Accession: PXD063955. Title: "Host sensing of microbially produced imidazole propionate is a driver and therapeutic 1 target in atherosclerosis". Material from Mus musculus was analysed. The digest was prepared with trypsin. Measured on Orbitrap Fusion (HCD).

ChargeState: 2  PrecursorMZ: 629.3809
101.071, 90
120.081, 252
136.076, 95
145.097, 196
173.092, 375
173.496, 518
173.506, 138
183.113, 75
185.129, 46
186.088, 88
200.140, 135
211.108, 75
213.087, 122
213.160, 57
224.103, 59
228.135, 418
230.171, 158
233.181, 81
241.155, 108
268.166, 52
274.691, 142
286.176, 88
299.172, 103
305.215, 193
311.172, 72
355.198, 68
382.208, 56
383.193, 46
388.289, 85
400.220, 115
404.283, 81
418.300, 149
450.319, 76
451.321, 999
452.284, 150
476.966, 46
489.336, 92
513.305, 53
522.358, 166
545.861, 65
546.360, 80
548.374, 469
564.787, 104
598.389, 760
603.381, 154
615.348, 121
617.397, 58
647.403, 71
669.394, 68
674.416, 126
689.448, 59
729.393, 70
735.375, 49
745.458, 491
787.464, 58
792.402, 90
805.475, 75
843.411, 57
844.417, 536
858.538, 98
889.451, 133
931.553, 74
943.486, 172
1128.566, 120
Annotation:
451.321 → y1 +K[TMTpro]
598.389 → y2 +F
745.458 → y3 +F
858.538 → y4 +L
173.092 → b2 +TA
286.176 → b3 +L
400.220 → b4 +N
513.305 → b5 +L
268.166 → b3-H2O
382.208 → b4-H2O
383.193 → b4-NH3
145.097 → a2
299.172 → internal ALN
120.081 → imm(F)
305.215 → tag ion
Suggested sequence: TALNLFFK[TMTpro] 99%
Modified residues: a TMTpro tag on K8; Formula: C55[13C]7H97N11[15N]2O14; Error: +1.5 ppm; Backbone bonds with an ion: 6 of 7; From protein: Coatomer subunit alpha (Copa, Q8CIE6); Residues: 1107-1114; Taxon: Mus musculus